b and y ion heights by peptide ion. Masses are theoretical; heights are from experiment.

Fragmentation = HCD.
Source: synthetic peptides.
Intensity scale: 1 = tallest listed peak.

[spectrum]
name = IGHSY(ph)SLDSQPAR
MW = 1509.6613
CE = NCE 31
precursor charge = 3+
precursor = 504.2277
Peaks
171.11	0.01 [b2]
172.11	0.09 [y3 2+]
175.12	0.16 [y1]
246.16	0.05 [y2]
308.17	0.05 [b3]
343.21	1.00 [y3]
363.14	0.05 [b6 2+]
395.20	0.04 [b4]
471.27	0.10 [y4]
477.19	0.13 [b8 2+]
520.71	0.05 [b9 2+]
558.30	0.29 [y5]
638.23	0.05 [b5]
673.33	0.26 [y6]
725.27	0.33 [b6]
838.35	0.12 [b7]
953.38	0.16 [b8]
1040.41	0.04 [b9]

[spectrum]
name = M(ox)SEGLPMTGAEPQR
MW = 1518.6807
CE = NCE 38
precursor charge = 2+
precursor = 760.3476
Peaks
175.12	0.21 [y1]
235.07	0.20 [b2]
364.12	0.07 [b3]
400.23	0.26 [y3]
421.14	0.11 [b4]
657.33	0.08 [y6]
758.38	0.14 [y7]
889.42	0.07 [y8]
986.47	1.00 [y9]
1156.58	0.10 [y11]
1285.62	0.03 [y12]

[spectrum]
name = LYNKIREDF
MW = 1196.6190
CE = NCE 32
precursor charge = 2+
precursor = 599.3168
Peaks
166.09	0.06 [y1]
277.15	0.22 [b2]
281.11	0.03 [y2]
391.20	0.05 [b3]
394.74	0.02 [b6 2+]
404.22	0.06 [y6 2+]
459.26	0.03 [b7 2+]
461.24	0.36 [y7 2+]
516.78	0.17 [b8 2+]
519.29	0.03 [b4]
542.77	0.46 [y8 2+]
566.26	0.23 [y4]
632.38	0.04 [b5]
679.34	0.51 [y5]
788.48	0.02 [b6]
807.44	0.37 [y6]
921.48	1.00 [y7]
1032.55	0.02 [b8]
1084.54	0.22 [y8]

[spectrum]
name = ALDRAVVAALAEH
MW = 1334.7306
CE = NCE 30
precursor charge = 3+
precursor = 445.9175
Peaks
156.08	0.85 [y1]
185.13	0.14 [b2]
235.12	0.05 [y4 2+]
264.15	0.02 [b5 2+]
270.64	0.02 [y5 2+]
285.12	0.27 [y2]
306.16	0.02 [y6 2+]
313.68	0.07 [b6 2+]
356.16	0.52 [y3]
363.22	0.04 [b7 2+]
398.74	0.03 [b8 2+]
456.26	0.12 [b4]
469.24	0.44 [y4]
518.80	0.02 [y10 2+]
527.29	0.25 [b5]
540.28	0.46 [y5]
576.31	0.17 [y11 2+]
611.31	0.45 [y6]
626.36	1.00 [b6]
632.85	0.05 [y12 2+]
710.38	0.07 [y7]
725.43	0.51 [b7]
796.47	0.25 [b8]
867.50	0.15 [b9]

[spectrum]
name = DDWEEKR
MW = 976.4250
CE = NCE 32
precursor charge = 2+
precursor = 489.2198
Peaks
175.12	0.26 [y1]
231.06	0.15 [b2]
303.21	0.41 [y2]
374.19	0.76 [y5 2+]
417.14	0.09 [b3]
431.71	0.36 [y6 2+]
432.26	0.42 [y3]
546.18	0.05 [b4]
561.30	1.00 [y4]
747.38	0.55 [y5]
862.41	0.03 [y6]

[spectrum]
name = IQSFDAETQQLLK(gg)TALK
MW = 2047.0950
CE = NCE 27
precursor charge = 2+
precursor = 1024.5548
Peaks
147.11	0.13 [y1]
242.15	0.70 [b2]
260.20	0.13 [y2]
329.18	0.38 [b3]
331.23	0.20 [y3]
432.28	0.65 [y4]
591.28	0.27 [b5]
662.31	0.09 [b6]
674.42	0.55 [y5]
729.42	0.08 [y12 2+]
786.93	0.08 [y13 2+]
787.50	0.47 [y6]
791.36	0.17 [b7]
860.47	0.21 [y14 2+]
892.40	0.08 [b8]
894.96	0.17 [b15 2+]
900.59	0.37 [y7]
903.98	1.00 [y15 2+]
968.01	0.40 [y16 2+]
1020.46	0.18 [b9]
1028.65	0.49 [y8]
1148.52	0.10 [b10]
1156.70	0.48 [y9]
1257.75	0.94 [y10]
1261.61	0.21 [b11]
1374.69	0.09 [b12]
1386.80	0.66 [y11]
1457.83	0.57 [y12]
1572.86	0.43 [y13]
1616.83	0.12 [b13]
1719.93	0.16 [y14]
1788.91	0.08 [b15]
1806.96	0.51 [y15]

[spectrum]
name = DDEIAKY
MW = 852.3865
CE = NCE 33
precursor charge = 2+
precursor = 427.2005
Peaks
182.08	0.64 [y1]
231.06	1.00 [b2]
310.18	0.99 [y2]
360.10	0.54 [b3]
381.21	0.83 [y3]
494.30	0.34 [y4]
623.34	0.20 [y5]
738.37	0.04 [y6]

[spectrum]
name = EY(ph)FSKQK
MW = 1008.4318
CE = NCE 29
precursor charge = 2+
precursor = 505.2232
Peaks
147.11	0.70 [y1]
275.17	0.40 [y2]
319.19	0.05 [y5 2+]
373.08	0.38 [b2]
403.27	0.36 [y3]
440.70	0.24 [y6 2+]
490.30	0.71 [y4]
520.15	0.09 [b3]
607.18	0.05 [b4]
637.37	1.00 [y5]
735.27	0.06 [b5]
863.33	0.26 [b6]
880.40	0.16 [y6]

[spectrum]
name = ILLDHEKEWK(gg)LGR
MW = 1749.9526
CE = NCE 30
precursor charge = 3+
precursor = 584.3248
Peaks
175.12	0.10 [y1]
227.18	0.25 [b2]
232.14	0.05 [y2]
294.18	0.04 [y4 2+]
345.22	0.07 [y3]
587.36	0.09 [y4]
648.84	0.30 [y9 2+]
706.36	0.31 [y10 2+]
721.39	0.04 [b6]
762.90	1.00 [y11 2+]
773.44	0.09 [y5]
819.44	0.58 [y12 2+]
902.48	0.09 [y6]
1030.58	0.08 [y7]
1159.62	0.06 [y8]

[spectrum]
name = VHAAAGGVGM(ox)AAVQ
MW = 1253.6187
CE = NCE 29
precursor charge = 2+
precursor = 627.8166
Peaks
147.08	0.72 [y1]
237.13	0.08 [b2]
246.14	0.42 [y2]
308.17	0.06 [b3]
317.18	0.03 [y3]
360.69	0.09 [b9 2+]
379.21	0.05 [b4]
388.22	0.06 [y4]
434.21	0.94 [b10 2+]
450.25	0.10 [b5]
469.73	1.00 [b11 2+]
505.25	0.46 [b12 2+]
507.27	0.04 [b6]
554.78	0.05 [b13 2+]
564.29	0.08 [b7]
592.28	0.02 [y6]
663.36	0.22 [b8]
720.38	0.19 [b9]
867.41	0.15 [b10]
938.45	0.18 [b11]
1009.49	0.54 [b12]
1108.56	0.29 [b13]

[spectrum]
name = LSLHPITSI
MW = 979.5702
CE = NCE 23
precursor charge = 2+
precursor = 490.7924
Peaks
110.07	0.04 [imm H]
132.10	0.67 [y1]
201.12	0.19 [b2]
219.13	0.96 [y2]
320.18	0.20 [y3]
331.21	0.01 [b6 2+]
381.73	0.07 [b7 2+]
425.25	0.20 [b8 2+]
433.27	0.02 [y4]
434.25	0.01 [y8 2+]
451.27	0.39 [b4]
530.32	0.29 [y5]
548.32	0.03 [b5]
661.40	0.43 [b6]
667.38	0.04 [y6]
762.45	0.81 [b7]
780.46	0.17 [y7]
849.48	1.00 [b8]
867.49	0.24 [y8]

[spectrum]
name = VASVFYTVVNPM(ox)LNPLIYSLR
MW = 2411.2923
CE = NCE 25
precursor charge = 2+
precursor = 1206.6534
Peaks
171.11	0.02 [b2]
175.12	0.07 [y1]
258.14	0.06 [b3]
288.20	0.02 [y2]
357.21	0.04 [b4]
375.24	0.14 [y3]
504.28	0.06 [b5]
538.30	0.37 [y4]
651.38	0.05 [y5]
666.87	0.02 [y11 2+]
667.34	0.07 [b6]
768.39	0.09 [b7]
861.52	0.27 [y7]
867.46	0.11 [b8]
966.53	0.08 [b9]
975.56	0.18 [y8]
1080.57	0.08 [b10]
1088.65	0.07 [y9]
1235.68	0.04 [y10]
1332.73	1.00 [y11]
1446.78	0.64 [y12]
1545.85	0.50 [y13]
1644.91	0.13 [y14]
1745.96	0.13 [y15]
1909.03	0.06 [y16]

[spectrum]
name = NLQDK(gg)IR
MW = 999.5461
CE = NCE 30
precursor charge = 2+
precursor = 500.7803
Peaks
175.12	0.10 [y1]
228.13	0.17 [b2]
288.20	0.09 [y2]
356.19	0.05 [b3]
387.22	0.04 [y5 2+]
443.76	0.15 [y6 2+]
530.34	0.12 [y3]
645.37	0.42 [y4]
713.36	0.01 [b5]
773.43	1.00 [y5]
886.51	0.03 [y6]

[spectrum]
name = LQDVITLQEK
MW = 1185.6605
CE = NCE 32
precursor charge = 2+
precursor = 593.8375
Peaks
147.11	0.04 [y1]
242.15	0.57 [b2]
276.16	0.09 [y2]
357.18	0.45 [b3]
366.22	0.01 [y6 2+]
404.21	0.21 [y3]
456.25	0.07 [b4]
517.30	0.23 [y4]
537.30	0.02 [y9 2+]
618.35	0.59 [y5]
670.38	0.03 [b6]
731.43	0.54 [y6]
830.50	0.25 [y7]
945.53	1.00 [y8]
1073.58	0.06 [y9]